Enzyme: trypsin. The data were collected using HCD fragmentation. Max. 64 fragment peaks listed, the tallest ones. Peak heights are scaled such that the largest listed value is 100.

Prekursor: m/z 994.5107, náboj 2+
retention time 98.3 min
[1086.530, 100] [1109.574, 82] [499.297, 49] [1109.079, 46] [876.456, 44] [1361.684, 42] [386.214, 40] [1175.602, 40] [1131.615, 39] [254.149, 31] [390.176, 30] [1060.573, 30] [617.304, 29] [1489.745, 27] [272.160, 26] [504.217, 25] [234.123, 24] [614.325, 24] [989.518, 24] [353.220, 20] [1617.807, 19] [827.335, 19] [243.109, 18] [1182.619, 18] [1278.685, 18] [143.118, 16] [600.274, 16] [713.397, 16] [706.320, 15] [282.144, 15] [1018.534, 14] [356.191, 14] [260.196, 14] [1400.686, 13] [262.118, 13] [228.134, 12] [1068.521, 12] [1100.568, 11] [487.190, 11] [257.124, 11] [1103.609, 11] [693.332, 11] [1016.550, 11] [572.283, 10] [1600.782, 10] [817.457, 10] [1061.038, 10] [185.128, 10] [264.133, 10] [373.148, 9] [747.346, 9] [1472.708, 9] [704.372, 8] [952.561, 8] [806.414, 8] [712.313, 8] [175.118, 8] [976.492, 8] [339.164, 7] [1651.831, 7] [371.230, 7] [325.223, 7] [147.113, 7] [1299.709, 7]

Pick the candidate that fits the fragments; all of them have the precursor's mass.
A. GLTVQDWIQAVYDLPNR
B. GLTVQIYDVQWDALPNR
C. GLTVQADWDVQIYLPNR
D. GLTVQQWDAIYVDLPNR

Pick D, GLTVQQWDAIYVDLPNR. How many b and y ions does each candidate match? 9 for A, 8 for B, 7 for C and 12 for D.

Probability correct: 90%
Interpreted peaks:
876.456,y7
1361.684,y11
386.214,y3
1175.602,y10
254.149,b3-H2O
1060.573,y9
1489.745,b13
272.160,b3
614.325,y5
353.220,b4-H2O
1617.807,y13
143.118,a2
713.397,y6
356.191,int(VQQ)
1600.782,y13-NH3
373.148,int(WDA)
1472.708,b13-NH3
175.118,y1
371.230,b4
Another precursor seems to contribute: NFQNIFPPSATLHLSNIPPSVSEDDLK (3+, m/z 994.17): y1 147.113, y2 260.196, b2 262.118, b3 390.176, b4 504.217, b5 617.304, y6 706.320, y10 1086.530, y13 1400.686